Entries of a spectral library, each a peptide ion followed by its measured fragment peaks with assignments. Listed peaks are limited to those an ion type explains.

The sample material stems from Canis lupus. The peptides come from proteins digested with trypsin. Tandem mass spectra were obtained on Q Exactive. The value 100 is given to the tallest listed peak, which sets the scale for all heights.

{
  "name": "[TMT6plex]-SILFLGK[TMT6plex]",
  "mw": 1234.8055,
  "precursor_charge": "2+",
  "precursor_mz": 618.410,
  "ms2": [[120.08, 75, "immonium F"], [230.17, 100, "whole tag"], [289.21, 8, "a1"], [317.20, 27, "b1"], [376.28, 42, "y1"], [402.29, 10, "a2"], [412.28, 3, "b2-H2O"], [430.29, 22, "b2"], [433.30, 23, "y2"], [543.37, 21, "b3"], [546.38, 14, "y3"], [609.41, 3, "parent-H2O^2"], [690.44, 16, "b4"], [693.45, 16, "y4"], [803.52, 7, "b5"], [806.54, 11, "y5"], [860.55, 3, "b6"]]
}
Certainty: 99%